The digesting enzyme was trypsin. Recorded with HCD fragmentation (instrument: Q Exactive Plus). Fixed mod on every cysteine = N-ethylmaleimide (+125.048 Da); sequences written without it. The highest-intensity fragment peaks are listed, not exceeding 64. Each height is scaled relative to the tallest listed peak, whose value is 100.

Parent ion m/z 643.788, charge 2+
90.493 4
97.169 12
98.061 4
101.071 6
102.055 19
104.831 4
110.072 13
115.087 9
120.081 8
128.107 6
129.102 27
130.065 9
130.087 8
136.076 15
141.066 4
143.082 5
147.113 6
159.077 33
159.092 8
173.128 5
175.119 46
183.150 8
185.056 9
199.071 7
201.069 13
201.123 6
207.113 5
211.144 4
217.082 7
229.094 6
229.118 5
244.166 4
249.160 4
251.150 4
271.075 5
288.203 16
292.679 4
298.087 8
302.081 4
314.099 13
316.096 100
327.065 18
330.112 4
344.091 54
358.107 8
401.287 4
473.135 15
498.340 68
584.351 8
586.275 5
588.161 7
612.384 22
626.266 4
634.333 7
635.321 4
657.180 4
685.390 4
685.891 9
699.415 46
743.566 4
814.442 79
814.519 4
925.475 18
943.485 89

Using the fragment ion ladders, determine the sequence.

Given a precursor m/z of 643.788 and a charge of 2+, the neutral mass equals 1285.561 Da.

y ions in order from the C-terminus, measured from water plus a proton (19.018):
y1 175.119: +156.101 = R
y2 288.203: +113.084 = L/I
y3 401.287: +113.084 = L/I
y4 498.340: +97.053 = P
y5 612.384: +114.044 = N
y6 699.415: +87.031 = S
y7 814.442: +115.027 = D
y8 943.485: +129.043 = E
How far from the last y ion to MH+? 343.08 = maybe C(+125.05) + D; order not shown

From the N-terminus, the b series, with one proton (1.007) as its origin:
b2 344.091: +343.084 = maybe C(+125.05) + D; order not shown
b3 473.135: +129.044 = E
b4 588.161: +115.026 = D

These singly charged ions give only part of the sequence: [gap 343.084]EDSNPLLR. L = Leu or Ile.

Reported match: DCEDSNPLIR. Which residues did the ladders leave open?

- DC(nem): calculated 343.084, observed 343.084
Calculated mass 1285.561 Da; observed 1285.561 Da.

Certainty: near certain, 99%
Matched peaks: 102.055 is Imm-E, 175.119 is y1, 183.150 is internal PL-CO, 211.144 is internal PL, 288.203 is y2, 316.096 is a2, 330.112 is internal CE-CO, 344.091 is b2, 358.107 is internal CE, 401.287 is y3, 473.135 is b3, 498.340 is y4, 586.275 is y9²⁺, 588.161 is b4, 612.384 is y5, 657.180 is b5-H2O, 699.415 is y6, 814.442 is y7, 925.475 is y8-H2O, 943.485 is y8